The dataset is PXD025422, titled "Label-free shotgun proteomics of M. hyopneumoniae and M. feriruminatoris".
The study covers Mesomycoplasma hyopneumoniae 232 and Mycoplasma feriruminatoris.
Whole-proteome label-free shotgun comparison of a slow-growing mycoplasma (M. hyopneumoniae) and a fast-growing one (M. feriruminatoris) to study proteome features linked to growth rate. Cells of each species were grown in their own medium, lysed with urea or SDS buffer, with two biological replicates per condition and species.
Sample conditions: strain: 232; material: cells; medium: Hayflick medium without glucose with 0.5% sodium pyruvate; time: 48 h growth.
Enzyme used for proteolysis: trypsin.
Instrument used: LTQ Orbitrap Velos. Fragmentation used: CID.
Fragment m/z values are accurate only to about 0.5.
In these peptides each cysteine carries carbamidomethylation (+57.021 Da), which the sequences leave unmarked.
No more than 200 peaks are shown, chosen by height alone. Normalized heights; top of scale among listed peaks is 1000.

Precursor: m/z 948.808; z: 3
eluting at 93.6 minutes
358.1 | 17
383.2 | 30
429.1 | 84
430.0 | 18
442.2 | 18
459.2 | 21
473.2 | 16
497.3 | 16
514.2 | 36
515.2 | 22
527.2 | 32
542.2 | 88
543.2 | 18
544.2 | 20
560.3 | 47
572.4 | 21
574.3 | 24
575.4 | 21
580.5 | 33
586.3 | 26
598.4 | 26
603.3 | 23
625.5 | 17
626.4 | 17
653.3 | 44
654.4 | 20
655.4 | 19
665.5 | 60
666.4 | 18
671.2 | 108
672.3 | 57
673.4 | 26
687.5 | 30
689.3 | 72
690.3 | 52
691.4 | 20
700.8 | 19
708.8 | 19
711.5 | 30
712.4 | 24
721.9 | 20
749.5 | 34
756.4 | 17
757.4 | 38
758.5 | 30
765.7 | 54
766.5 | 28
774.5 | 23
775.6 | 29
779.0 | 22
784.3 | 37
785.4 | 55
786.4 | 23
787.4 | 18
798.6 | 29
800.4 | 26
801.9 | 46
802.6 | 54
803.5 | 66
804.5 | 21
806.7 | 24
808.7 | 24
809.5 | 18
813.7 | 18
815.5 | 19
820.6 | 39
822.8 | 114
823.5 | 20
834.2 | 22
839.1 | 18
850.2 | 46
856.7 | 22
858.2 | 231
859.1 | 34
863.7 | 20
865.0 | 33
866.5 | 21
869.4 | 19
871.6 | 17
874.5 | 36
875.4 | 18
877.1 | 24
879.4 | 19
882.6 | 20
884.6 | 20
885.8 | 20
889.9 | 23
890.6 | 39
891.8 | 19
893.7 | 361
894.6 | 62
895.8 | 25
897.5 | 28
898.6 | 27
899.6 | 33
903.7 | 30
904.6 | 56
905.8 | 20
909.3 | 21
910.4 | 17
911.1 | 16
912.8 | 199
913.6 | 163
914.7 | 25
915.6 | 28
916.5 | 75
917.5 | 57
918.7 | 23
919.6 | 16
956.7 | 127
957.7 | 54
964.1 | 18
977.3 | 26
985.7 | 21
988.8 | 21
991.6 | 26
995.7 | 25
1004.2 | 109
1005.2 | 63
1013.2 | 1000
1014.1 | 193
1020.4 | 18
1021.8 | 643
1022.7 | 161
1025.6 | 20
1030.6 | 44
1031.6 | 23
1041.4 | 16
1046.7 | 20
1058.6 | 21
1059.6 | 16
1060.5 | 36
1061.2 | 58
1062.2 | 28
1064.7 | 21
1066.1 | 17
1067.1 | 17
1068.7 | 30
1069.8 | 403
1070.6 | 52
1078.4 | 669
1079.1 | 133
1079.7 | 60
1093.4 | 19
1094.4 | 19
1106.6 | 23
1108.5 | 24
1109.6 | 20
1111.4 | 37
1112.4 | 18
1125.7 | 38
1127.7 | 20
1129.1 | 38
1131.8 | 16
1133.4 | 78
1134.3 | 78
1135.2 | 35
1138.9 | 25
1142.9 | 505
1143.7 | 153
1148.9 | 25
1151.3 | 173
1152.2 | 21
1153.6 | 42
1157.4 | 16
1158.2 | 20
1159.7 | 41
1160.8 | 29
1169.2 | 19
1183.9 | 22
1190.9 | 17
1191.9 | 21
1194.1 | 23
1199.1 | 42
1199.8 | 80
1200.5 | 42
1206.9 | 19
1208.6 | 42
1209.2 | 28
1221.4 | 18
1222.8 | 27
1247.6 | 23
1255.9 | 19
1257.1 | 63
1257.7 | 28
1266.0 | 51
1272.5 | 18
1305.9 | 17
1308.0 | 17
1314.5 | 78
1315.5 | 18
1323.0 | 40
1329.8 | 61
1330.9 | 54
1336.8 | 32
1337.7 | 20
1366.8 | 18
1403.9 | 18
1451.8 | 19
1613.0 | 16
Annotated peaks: 459.2 y4; 574.3 y5; 687.5 y6; 1030.6 y9; 1159.7 y10; 1329.8 y12; 822.8 y15^2+; 893.7 y17^2+; 1021.8 y19^2+; 1078.4 y20^2+; 1142.9 y21^2+; 1199.8 y22^2+; 560.3 b5; 689.3 b6; 1058.6 b9; 1200.5 b11; 1013.2 y19-H2O^2+; 1069.8 y20-H2O^2+; 429.1 b4-H2O; 542.2 b5-H2O; 671.2 b6-H2O; 430.0 b4-H2O isotope; 543.2 b5-H2O isotope; 672.3 b6-H2O isotope; 1031.6 y9 isotope; 1059.6 b9 isotope; 1160.8 y10 isotope; 1330.9 y12 isotope
Sequence: ESDDLEIQQAAN[Deamidated]SIGIETNKLDQIAK (confidence 75%) / ESDDLEIQQAANSIGIETNKLDQIAK isolated at M+1 (confidence 10%) / ESDDLEIQ[Deamidated]QAANSIGIETNKLDQIAK (confidence 5%)
Source protein: ATP binding protein (mglA, Q600X6); Position in protein: 102-127; Precursor neutral mass: 2843.402 Da